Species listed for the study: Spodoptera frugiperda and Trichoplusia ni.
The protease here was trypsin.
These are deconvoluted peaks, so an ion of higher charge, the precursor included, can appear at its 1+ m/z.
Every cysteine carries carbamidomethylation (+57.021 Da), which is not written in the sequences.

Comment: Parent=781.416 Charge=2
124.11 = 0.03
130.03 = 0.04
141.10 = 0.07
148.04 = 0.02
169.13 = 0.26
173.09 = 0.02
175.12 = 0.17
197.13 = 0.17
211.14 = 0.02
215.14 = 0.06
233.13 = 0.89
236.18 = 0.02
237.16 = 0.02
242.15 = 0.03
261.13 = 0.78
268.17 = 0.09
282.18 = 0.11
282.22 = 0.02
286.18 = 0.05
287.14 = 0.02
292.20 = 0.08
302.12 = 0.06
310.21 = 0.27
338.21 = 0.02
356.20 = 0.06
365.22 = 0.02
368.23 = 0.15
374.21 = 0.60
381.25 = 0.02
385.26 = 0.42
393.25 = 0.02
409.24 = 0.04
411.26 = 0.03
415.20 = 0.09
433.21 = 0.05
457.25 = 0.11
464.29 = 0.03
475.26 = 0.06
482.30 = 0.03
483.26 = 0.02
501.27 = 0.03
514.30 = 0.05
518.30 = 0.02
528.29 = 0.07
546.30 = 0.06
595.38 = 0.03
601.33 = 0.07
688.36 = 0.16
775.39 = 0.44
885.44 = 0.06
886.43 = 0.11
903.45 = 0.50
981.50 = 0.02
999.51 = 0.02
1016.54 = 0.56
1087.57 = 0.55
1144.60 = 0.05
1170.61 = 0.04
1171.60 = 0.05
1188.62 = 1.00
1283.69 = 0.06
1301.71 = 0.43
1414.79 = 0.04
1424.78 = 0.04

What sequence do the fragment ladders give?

Neutral mass 1560.817 Da (precursor m/z 781.416, 2+).

With water plus a proton (19.018) as the starting point, the y ladder from the C-terminus reads:
y1 175.12: +156.10 = R
y3 385.26: +210.14 = a gap that could be L/I + P
y4 514.30: +129.04 = E
y5 601.33: +87.03 = S
y6 688.36: +87.03 = S
y7 775.39: +87.03 = S
y8 903.45: +128.06 = Q
y9 1016.54: +113.09 = L/I
y10 1087.57: +71.03 = A
y11 1188.62: +101.05 = T
y12 1301.71: +113.09 = L/I
y13 1414.79: +113.08 = L/I
Last y -> MH+ (whole peptide): 147.03 = M(+15.99)

b ladder (N-terminus first), start = proton (1.007):
b2 261.13: +260.12 = a gap that could be L/I + M(+15.99), or P + Y
b3 374.21: +113.08 = L/I
b4 475.26: +101.05 = T
b5 546.30: +71.04 = A

Together the steps give M[Oxidation]LLTALQSSSE{210.14}R, with each open stretch written as its mass. L = Leu or Ile.

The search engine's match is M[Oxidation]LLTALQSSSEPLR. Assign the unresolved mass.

The gap of 210.14 is PL, calculated 210.137.
Whole peptide: calculated 1560.818 Da, measured 1560.817.

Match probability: 99%
Explained peaks: {"173.09": "int TA", "175.12": "y1", "197.13": "b2-CH4SO", "211.14": "int PL", "215.14": "int LT", "233.13": "a2", "242.15": "int LQ", "261.13": "b2", "268.17": "int LTA-H2O", "286.18": "int LTA", "310.21": "b3-CH4SO", "356.20": "b3-H2O", "368.23": "y3-NH3", "374.21": "b3", "385.26": "y3", "411.26": "b4-CH4SO", "457.25": "b4-H2O", "475.26": "b4", "482.30": "b5-CH4SO", "514.30": "y4", "518.30": "a5", "528.29": "b5-H2O", "546.30": "b5", "595.38": "b6-CH4SO", "601.33": "y5", "688.36": "y6", "775.39": "y7", "885.44": "y8-H2O", "886.43": "y8-NH3", "903.45": "y8", "999.51": "y9-NH3", "1016.54": "y9", "1087.57": "y10", "1170.61": "y11-H2O", "1171.60": "y11-NH3", "1188.62": "y11", "1283.69": "y12-H2O", "1301.71": "y12", "1414.79": "y13"}